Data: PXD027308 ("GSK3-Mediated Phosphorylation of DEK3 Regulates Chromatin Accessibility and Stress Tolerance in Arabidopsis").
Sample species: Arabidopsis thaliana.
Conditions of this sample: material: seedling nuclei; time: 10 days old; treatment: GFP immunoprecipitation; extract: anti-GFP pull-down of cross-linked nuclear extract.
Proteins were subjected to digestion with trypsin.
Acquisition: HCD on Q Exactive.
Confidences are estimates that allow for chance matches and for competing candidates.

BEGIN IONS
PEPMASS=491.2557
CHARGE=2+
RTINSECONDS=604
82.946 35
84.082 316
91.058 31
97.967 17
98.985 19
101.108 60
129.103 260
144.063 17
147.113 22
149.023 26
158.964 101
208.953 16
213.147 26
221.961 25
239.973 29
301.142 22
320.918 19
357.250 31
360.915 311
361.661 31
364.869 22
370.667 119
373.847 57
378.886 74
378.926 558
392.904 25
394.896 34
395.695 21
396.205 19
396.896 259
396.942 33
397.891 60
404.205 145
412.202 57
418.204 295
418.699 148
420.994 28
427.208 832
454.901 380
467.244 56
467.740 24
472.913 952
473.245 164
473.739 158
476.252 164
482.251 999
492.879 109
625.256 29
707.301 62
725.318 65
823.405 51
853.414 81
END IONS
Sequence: KKSENPIK with a calcium ion in place of two protons (+37.947 Da) (unlocalised) - 0.90
Annotated peaks: 147.113 (y1 +K), 357.250 (y3 +PI), 725.318 (y6 +SE[Cation:Ca]N), 853.414 (y7 +K), 427.208 (y7++), 625.256 (b5), 361.661 (b6++ +P), 418.204 (b7++ +I), 129.103 (y1-H2O), 707.301 (y6-H2O), 418.699 (y7-NH3++), 101.108 (a1), 482.251 (prec-H2O++), 84.082 (imm. K-NH3)